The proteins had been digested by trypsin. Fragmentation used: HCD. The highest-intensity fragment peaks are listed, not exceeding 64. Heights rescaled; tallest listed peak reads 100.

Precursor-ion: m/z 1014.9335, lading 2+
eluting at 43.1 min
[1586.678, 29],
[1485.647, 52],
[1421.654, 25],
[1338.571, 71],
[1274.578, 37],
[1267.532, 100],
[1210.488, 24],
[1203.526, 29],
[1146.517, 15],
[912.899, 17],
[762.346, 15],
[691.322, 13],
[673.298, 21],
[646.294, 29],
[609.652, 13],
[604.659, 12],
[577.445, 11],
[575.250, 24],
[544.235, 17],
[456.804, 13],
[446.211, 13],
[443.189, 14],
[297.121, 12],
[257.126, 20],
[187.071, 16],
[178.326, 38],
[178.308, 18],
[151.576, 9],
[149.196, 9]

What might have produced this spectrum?
GEQQTFAGSSM(ox)ATAAEAC(nem)K
Confidence in the match: 0.99
Close rivals: -

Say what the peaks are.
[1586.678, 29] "y15+",
[1485.647, 52] "y14+",
[1421.654, 25] "none",
[1338.571, 71] "y13+",
[1274.578, 37] "y13-CH4SO+",
[1267.532, 100] "y12+",
[1210.488, 24] "y11+",
[1203.526, 29] "y12-CH4SO+",
[1146.517, 15] "y11-CH4SO+",
[912.899, 17] "y17-H2O++",
[762.346, 15] "b7+",
[691.322, 13] "none",
[673.298, 21] "b6-H2O+",
[646.294, 29] "y5+",
[609.652, 13] "none",
[604.659, 12] "none",
[577.445, 11] "none",
[575.250, 24] "y4+",
[544.235, 17] "b5+",
[456.804, 13] "none",
[446.211, 13] "y3+",
[443.189, 14] "b4+",
[297.121, 12] "b3-H2O+",
[257.126, 20] "QQ internal",
[187.071, 16] "b2+",
[178.326, 38] "none",
[178.308, 18] "none",
[151.576, 9] "none",
[149.196, 9] "none"

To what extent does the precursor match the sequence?
The calculated value is m/z 1014.9355, and the resulting error is -2.0 ppm.

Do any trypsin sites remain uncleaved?
No, none.

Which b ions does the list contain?
b2, b4, b5 and b7.

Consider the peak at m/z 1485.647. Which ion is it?
The peak at m/z 1485.647 belongs to y14+, i.e. the last 14 residues (FAGSSMATAAEACK), charge 1+.